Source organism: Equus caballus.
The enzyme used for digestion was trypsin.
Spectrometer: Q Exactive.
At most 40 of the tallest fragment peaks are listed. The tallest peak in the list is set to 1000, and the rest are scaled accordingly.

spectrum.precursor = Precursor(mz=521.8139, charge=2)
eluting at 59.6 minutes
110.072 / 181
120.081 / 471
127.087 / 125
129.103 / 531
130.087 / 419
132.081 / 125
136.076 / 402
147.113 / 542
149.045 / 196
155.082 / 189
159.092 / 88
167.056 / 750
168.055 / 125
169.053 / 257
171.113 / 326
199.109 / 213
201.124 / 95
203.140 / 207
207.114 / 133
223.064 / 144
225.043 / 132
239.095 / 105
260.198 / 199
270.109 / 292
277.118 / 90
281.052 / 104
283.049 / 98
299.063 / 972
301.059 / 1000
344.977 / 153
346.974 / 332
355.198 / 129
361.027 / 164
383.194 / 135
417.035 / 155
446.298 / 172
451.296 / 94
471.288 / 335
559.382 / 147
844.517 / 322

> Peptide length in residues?
A total of 10 residues.

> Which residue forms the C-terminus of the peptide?
The residue is lysine (K).

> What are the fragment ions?
129.103 y1-H2O; 130.087 y1-NH3; 147.113 y1; 171.113 a2; 199.109 b2; 260.198 y2; 270.109 internal PGD; 383.194 internal PGDI; 446.298 y4; 471.288 y9²⁺; 559.382 y5; 844.517 y8

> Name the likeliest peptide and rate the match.
TPGDILSVLK
Confidence: confident

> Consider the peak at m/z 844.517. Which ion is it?
The identity of the m/z 844.517 peak is y8: the last 8 residues (GDILSVLK), charge 1+.

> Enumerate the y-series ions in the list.
y1, y2, y4, y5, y8 and y9.